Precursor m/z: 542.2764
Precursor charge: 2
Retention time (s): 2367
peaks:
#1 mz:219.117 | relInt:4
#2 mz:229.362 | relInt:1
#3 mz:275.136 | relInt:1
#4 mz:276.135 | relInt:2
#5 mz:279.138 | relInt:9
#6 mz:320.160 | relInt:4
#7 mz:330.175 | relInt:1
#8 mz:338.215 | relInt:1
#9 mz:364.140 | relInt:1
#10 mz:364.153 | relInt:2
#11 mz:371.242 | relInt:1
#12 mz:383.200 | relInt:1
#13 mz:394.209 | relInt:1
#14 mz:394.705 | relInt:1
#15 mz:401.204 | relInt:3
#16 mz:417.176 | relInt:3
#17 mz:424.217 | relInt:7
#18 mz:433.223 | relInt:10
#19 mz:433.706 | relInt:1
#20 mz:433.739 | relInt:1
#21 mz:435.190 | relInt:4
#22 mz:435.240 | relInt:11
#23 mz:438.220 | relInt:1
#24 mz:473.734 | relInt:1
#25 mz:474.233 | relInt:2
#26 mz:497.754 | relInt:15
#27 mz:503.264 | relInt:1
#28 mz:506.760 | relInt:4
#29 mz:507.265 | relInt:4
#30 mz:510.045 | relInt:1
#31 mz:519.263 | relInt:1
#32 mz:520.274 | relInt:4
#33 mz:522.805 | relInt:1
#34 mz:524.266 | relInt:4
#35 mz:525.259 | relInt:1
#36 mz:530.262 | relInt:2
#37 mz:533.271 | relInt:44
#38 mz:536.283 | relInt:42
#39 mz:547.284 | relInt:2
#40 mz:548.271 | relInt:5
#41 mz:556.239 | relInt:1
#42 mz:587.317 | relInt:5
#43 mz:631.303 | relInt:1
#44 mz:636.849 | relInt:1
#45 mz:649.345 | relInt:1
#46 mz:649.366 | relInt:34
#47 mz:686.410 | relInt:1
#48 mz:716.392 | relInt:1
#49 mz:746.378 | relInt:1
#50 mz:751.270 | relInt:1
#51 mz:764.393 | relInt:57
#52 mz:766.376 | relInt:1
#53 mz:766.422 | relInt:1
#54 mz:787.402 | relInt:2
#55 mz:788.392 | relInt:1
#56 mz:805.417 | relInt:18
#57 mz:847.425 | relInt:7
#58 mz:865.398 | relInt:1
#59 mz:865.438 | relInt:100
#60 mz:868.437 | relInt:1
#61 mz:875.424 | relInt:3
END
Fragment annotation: 279.14 y2 +PY; 435.24 y3 +R; 536.28 y4 +T; 649.37 y5 +L; 764.39 y6 +D; 865.44 y7 +T; 433.22 y7 2+; 506.76 y8 2+ +F; 219.12 b2 +AF; 320.16 b3 +T; 435.19 b4 +D; 548.27 b5 +L; 805.42 b7 +TR; 519.26 y4-NH3; 746.38 y6-H2O; 847.43 y7-H2O; 424.22 y7-H2O 2+; 497.75 y8-H2O 2+; 417.18 b4-H2O; 530.26 b5-H2O; 631.30 b6-H2O; 787.40 b7-H2O; 788.39 b7-NH3; 394.21 b7-H2O 2+; 394.71 b7-NH3 2+; 520.27 a5; 533.27 precursor-H2O 2+; 364.15 int FTD; 371.24 int LTR; 507.27 y8 2+ isotope
Suggested sequence: AFTDLTRPY, probability 99%
Modifications: none; Chemical formula: C50H74N12O15; Error: -1.3 ppm; Explained intensity: 89%; Backbone bonds with an ion: 7 of 8; Precursor neutral mass: 1082.538 Da

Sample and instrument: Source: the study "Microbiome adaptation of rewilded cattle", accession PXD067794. In terms of species, the sample is from Bos taurus. Sample conditions: material: feces; setting: rewilded free-ranging herd, forest and coastal foraging; extract: microbial cell protein, in-gel tryptic digest. The digest was prepared with trypsin. Acquisition instrument: timsTOF Pro.